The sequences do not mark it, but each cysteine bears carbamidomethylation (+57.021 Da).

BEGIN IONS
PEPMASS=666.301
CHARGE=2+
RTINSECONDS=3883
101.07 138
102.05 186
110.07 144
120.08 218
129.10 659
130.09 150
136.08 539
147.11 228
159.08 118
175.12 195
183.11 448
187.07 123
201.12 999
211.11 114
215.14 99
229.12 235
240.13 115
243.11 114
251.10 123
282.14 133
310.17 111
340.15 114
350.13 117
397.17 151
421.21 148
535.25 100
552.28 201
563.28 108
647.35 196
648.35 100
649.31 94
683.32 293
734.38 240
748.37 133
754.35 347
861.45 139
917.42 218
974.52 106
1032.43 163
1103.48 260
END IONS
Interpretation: EVADYAMNQYK
Match probability: 99%
Calculated mass: 1330.5864 Da
Matched intensity: 69%
Taxon: Mytilus edulis
Fragment matches:
101.07  Imm-Q
102.05  a1
129.10  y1-H2O
130.09  y1-NH3
136.08  Imm-Y
147.11  y1
159.08  int. AD-CO
187.07  int. AD
201.12  a2
211.11  b2-H2O
229.12  b2
243.11  int. NQ
282.14  b3-H2O
310.17  y2
350.13  int. ADY
397.17  b4-H2O
421.21  y3-NH3
535.25  y4-NH3
552.28  y4
683.32  y5
754.35  y6
917.42  y7
1032.43  y8
1103.48  y9

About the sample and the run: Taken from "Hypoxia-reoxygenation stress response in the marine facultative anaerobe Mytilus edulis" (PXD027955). The sample material stems from Mytilus edulis. The sample: material: digestive gland mitochondria; extract: phosphoprotein enrichment; treatment: hypoxia-reoxygenation (10 min anoxia, 15 min reoxygenation). Proteins were cut into peptides with trypsin. Data acquired on Q Exactive.